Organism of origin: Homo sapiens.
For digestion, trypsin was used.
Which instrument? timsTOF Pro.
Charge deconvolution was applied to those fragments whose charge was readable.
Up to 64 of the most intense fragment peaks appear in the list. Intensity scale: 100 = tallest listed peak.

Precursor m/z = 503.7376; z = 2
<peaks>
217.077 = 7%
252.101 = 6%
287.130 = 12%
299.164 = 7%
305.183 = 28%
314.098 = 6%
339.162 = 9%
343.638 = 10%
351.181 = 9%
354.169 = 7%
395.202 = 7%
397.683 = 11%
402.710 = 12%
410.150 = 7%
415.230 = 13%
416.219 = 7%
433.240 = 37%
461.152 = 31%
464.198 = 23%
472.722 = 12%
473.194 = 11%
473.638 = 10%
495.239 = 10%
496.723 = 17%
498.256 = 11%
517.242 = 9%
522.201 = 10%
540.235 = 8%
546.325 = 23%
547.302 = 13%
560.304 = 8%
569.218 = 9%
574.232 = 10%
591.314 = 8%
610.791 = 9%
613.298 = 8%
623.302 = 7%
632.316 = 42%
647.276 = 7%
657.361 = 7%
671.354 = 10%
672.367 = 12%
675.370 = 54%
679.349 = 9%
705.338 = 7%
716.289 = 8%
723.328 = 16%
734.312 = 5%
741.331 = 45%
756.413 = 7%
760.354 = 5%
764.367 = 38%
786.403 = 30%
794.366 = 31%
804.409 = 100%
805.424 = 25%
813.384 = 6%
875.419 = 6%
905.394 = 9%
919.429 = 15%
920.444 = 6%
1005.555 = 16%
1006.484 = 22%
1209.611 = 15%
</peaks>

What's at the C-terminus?
It is lysine (K).

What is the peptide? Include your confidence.
SDEEIQGTK 0.99

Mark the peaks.
y3 = 305.18, b3-H2O = 314.10, y7++ = 402.71, y4-H2O = 415.23, y4-NH3 = 416.22, y4 = 433.24, b4 = 461.15, y5 = 546.33, b5 = 574.23, y6-H2O = 657.36, y6 = 675.37, y7-H2O = 786.40, y7 = 804.41, y8 = 919.43